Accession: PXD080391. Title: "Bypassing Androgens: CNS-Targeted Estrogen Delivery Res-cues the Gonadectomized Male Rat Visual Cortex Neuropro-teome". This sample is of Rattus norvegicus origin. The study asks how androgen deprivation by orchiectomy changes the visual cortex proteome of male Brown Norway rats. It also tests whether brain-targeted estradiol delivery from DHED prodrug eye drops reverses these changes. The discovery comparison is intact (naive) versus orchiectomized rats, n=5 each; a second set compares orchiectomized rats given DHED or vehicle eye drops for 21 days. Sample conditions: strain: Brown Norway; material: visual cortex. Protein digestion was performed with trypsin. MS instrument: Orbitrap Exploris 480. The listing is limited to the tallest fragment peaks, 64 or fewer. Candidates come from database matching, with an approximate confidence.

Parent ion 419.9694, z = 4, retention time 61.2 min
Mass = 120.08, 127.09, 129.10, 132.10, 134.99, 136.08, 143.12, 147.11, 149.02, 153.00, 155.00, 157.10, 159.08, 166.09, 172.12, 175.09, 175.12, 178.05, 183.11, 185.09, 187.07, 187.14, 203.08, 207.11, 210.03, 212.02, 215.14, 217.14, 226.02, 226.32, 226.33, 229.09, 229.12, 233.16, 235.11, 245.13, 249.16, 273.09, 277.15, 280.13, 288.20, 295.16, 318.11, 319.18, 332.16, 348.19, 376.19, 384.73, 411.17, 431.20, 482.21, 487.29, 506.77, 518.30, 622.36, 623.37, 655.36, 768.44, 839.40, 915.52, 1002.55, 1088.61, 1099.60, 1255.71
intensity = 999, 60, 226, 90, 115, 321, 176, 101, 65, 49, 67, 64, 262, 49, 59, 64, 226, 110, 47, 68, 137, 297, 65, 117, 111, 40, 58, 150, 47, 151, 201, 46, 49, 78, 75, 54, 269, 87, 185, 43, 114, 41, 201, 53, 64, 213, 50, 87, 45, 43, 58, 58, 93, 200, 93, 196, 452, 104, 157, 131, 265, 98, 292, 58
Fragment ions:
m/z 120.08: immonium F
m/z 159.08: a2+
m/z 175.12: y1+
m/z 187.07: b2+
m/z 318.11: b3+
m/z 319.18: y5-H2O++
m/z 332.16: int FPS
m/z 348.19: int SFI
m/z 384.73: y6++
m/z 431.20: b4+
m/z 518.30: y4+
m/z 655.36: y5+
m/z 768.44: y6+
m/z 915.52: y7+
m/z 1002.55: y8+
m/z 1099.60: y9+
Leading candidate: DAMLFPSFIHSQKR (prob. 0.99)
Molecular formula: C76H117N21O20S
Precursor error: -1.2 ppm
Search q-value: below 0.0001
Taxon: Rattus norvegicus
Measured neutral mass: 1675.848 Da
Order not fixed by the main ion series: D1-A2, S11-K13